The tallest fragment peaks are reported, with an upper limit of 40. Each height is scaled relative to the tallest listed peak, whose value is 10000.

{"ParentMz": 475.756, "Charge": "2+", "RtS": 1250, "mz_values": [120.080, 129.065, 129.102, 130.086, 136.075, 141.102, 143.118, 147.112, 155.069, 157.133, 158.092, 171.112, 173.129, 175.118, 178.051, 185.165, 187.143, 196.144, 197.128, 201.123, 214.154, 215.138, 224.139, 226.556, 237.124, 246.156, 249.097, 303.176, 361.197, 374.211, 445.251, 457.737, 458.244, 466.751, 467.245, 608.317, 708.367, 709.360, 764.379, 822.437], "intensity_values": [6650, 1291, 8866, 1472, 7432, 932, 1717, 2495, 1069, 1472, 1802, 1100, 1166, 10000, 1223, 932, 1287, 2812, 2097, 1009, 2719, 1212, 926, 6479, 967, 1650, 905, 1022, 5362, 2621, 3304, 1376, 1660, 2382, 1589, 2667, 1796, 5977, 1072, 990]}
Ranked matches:
1. QLTYAAAGR, confident
Modifications: none
Molecular formula: C41H67N13O13
Theoretical neutral mass: 949.4981 Da
Intensity explained: 48%
Cleavages seen: 7 of 8
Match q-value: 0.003
Measured neutral mass: 949.497 Da
Peak assignments: 129.065 AG internal | 136.075 Y immonium | 158.092 y1-NH3 | 175.118 y1 | 187.143 LT-CO internal | 197.128 LT-H2O internal | 214.154 a2 | 215.138 LT internal | 224.139 b2-H2O | 303.176 y3 | 374.211 y4 | 445.251 y5 | 466.751 precursor-H2O++ | 467.245 precursor-NH3++ | 608.317 y6 | 709.360 y7 | 822.437 y8

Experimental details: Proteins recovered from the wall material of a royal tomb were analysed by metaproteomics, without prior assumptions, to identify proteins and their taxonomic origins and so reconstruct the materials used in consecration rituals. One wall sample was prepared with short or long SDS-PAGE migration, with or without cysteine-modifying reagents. The sample: material: tomb wall material. The enzyme used for digestion was trypsin. For these measurements the instrument was Orbitrap Exploris 480.